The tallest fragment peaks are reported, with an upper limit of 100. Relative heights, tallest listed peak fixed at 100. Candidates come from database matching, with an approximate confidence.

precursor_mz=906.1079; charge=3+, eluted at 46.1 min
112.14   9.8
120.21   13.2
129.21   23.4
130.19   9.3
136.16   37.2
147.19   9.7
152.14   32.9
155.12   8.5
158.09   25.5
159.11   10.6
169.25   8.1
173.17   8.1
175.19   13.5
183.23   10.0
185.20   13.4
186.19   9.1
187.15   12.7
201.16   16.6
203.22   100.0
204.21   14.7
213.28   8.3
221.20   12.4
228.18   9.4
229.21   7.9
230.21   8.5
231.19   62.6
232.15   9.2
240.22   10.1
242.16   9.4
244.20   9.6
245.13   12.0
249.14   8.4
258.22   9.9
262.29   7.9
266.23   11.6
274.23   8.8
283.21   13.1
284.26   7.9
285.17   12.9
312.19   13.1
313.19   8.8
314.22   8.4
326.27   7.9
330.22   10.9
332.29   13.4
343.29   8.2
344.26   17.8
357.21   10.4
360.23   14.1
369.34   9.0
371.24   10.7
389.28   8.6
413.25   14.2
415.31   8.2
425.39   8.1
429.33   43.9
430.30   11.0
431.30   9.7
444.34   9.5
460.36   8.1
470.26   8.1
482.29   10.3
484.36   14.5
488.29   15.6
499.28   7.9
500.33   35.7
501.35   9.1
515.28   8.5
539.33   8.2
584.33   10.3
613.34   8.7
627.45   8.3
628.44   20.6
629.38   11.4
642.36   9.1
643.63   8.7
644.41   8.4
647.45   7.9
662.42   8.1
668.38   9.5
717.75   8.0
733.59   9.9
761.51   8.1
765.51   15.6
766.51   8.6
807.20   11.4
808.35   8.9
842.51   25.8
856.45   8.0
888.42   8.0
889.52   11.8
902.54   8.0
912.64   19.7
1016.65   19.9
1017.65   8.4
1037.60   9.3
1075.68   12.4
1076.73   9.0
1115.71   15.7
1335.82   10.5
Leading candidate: MVLSGEGSDEVFGGYLYFHKAPNAK (high)
Modifications: none
Formula: C124H182N30O37S
Precursor mass error: +0.6 ppm
Bond coverage: 15 of 24
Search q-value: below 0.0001
From protein: Asparagine synthetase B [glutamine-hydrolyzing] (asnB, P22106)
Neutral mass: 2715.302 Da
Explained peaks: 203.22 a2, 231.19 b2, 429.33 y4, 136.16 Y immonium, 500.33 y5, 129.21 y1-H2O, 628.44 y6, 912.64 y8, 344.26 b3, 201.16 y2-NH3, 765.51 y7, 488.29 b5, 413.25 b4-H2O, 332.29 y3, 120.21 F immonium, 1075.68 y9, 807.20 y14²⁺, 430.30 y4 M+1, 733.59 y13²⁺, 147.19 y1, 501.35 y5 M+1, 1076.73 y9 M+1, 766.51 y7 M+1, 761.51 b8, 460.36 a5, 856.45 y15²⁺, 326.27 b3-H2O

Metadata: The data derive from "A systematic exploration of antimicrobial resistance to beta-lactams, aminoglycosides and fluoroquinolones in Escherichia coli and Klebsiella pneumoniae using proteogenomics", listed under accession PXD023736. The biological source of the sample is Escherichia coli. Experimental condition: material: cell pellet; medium: Mueller-Hinton II broth; time: overnight culture. Protease: trypsin. For these measurements the instrument was Orbitrap Fusion Lumos and fragmentation was done by HCD. Expect fragment mass errors of up to 0.5 m/z.